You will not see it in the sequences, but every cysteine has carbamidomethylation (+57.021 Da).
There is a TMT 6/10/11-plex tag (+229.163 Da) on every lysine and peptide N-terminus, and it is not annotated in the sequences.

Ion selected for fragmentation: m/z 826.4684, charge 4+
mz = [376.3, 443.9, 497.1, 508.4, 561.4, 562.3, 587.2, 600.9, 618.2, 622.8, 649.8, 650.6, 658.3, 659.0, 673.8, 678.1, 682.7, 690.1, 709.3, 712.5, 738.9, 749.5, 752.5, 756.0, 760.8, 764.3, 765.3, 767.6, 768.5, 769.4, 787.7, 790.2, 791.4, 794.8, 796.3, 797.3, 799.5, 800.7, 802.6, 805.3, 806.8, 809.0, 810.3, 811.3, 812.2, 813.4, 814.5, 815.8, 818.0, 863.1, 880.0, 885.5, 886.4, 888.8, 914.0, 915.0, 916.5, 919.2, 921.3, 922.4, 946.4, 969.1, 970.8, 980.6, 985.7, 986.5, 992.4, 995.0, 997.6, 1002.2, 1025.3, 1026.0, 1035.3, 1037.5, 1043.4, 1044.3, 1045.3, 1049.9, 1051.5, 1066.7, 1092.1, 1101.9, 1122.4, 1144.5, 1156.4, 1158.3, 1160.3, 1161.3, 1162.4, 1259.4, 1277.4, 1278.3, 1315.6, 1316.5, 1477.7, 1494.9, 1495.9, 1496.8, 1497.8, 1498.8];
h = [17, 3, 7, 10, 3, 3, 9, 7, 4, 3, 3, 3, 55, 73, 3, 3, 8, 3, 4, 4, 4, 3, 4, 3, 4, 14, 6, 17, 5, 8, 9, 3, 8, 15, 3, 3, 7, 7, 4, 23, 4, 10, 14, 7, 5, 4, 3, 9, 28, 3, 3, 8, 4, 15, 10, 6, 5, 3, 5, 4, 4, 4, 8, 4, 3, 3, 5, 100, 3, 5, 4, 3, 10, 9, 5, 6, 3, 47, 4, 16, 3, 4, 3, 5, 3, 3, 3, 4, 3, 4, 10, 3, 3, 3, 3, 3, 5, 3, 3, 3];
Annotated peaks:
y14^2: 995.0
b8^2: 658.3
y1: 376.3
y10^2: 767.6
y12^2: 888.8
b10^2: 764.3
b15^2: 1035.3
b5^2: 508.4
b13^2: 914.0
y8^2: 682.7
b14^2: 970.8
b12^2: 885.5
y3-H2O: 802.6
b5-H2O: 997.6
Leading candidate: AVKEEGQDPDEIGIELEATSKK (99%)
PTMs: only the fixed ones; Precursor mass error: +0.5 ppm; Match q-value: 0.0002; Observed mass: 3301.844 Da; Residues the ladder does not order: A1-E5, G6-D8, P9-D10, E11-I12, L16-K21

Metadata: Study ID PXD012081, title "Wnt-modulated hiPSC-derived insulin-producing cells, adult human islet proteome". The origin of the sample is Homo sapiens. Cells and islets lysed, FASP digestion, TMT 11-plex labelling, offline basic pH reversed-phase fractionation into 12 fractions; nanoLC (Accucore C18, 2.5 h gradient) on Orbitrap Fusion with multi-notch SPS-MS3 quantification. Experimental condition: run type: fraction series; material: hiPSC-derived pancreatic endocrine cells and adult pancreatic islets (mixed in TMT pool); extract: basic pH reversed-phase peptide fraction. Digestion enzyme: trypsin. These are CID spectra acquired on Orbitrap Fusion. Fragments were measured at unit resolution, so match them within 0.5 m/z.